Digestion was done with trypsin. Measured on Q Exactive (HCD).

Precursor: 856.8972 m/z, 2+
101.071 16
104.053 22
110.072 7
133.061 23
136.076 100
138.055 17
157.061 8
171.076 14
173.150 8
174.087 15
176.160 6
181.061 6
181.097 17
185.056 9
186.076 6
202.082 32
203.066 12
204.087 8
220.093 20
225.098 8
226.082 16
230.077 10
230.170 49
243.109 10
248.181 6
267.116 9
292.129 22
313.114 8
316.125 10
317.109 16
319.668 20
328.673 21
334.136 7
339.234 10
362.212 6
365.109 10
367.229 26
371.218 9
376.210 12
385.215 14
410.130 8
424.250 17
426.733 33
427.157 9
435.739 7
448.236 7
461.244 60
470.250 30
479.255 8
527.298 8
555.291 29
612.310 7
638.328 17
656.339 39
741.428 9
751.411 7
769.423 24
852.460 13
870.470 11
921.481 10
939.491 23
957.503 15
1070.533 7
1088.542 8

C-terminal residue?
N = asparagine.

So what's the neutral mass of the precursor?
The value is 1711.780 Da, the product of (m/z − 1.00728) and 2.

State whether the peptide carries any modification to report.
Yes. Modification list: a TMT 6/10/11-plex tag on the N-terminus.

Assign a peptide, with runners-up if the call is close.
[TMT6plex]-HGMTLTSMYQNSN
Confidence in the match: 99%

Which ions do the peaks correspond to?
133.061 (y1), 220.093 (y2), 334.136 (y3), 367.229 (b1), 424.250 (b2), 555.291 (b3), 656.339 (b4), 769.423 (b5), 870.470 (b6), 435.739 (b6(2+)), 957.503 (b7), 479.255 (b7(2+)), 1088.542 (b8), 202.082 (y2-18), 203.066 (y2-17), 316.125 (y3-18), 317.109 (y3-17), 638.328 (b4-18), 751.411 (b5-18), 852.460 (b6-18), 426.733 (b6-18(2+)), 939.491 (b7-18), 470.250 (b7-18(2+)), 1070.533 (b8-18), 339.234 (a1), 527.298 (a3), 741.428 (a5), 243.109 (int. QN), 292.129 (int. YQ), 101.071 (imm(Q)), 104.053 (imm(M)), 110.072 (imm(H)), 136.076 (imm(Y)), 230.170 (intact tag)